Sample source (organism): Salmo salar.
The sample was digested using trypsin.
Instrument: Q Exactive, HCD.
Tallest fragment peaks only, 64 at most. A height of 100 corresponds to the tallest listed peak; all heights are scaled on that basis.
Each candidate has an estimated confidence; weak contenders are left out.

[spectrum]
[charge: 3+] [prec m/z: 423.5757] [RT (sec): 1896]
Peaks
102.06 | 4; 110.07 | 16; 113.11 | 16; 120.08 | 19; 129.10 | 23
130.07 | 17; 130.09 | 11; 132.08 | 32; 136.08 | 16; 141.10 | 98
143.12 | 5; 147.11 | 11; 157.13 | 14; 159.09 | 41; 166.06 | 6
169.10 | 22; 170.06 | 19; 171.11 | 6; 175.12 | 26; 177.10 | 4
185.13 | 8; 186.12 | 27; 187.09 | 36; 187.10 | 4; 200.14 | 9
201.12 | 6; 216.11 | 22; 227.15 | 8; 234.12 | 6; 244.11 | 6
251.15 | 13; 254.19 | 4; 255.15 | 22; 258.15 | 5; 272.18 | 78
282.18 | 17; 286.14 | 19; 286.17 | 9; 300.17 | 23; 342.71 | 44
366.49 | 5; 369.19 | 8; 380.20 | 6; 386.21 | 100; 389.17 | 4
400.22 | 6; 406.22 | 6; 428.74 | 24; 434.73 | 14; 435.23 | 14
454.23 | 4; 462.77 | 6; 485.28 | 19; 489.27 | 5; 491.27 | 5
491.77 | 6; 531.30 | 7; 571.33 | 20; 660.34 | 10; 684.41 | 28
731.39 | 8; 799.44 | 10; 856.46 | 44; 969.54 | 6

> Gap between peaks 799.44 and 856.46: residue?
Between the peaks lies a gap of 57.02, matching glycine (G), for which the residue mass is 57.02.

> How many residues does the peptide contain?
It has 10 residues.

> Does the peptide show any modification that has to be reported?
Yes: carbamidomethylation on K7.

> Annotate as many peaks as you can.
| m/z | ion |
|---|---|
| 175.12 | y1 +R |
| 386.21 | y3 +PN |
| 571.33 | y4 +K(cam) |
| 286.17 | y4^2+ |
| 684.41 | y5 +L |
| 342.71 | y5^2+ |
| 799.44 | y6 +D |
| 400.22 | y6^2+ |
| 856.46 | y7 +G |
| 428.74 | y7^2+ |
| 485.28 | y8^2+ +I |
| 300.17 | b2 +IW |
| 369.19 | y3-17 |
| 272.18 | a2 |
| 143.12 | int IG-28 |
| 171.11 | int IG |
| 286.14 | int IGD |
| 159.09 | imm W |

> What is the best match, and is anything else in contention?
{"IWIGDLK(cam)PNR": "strong, 90%"}

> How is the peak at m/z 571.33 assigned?
Assignment for m/z 571.33: y4, i.e. the last 4 residues (KPNR), charge 1+.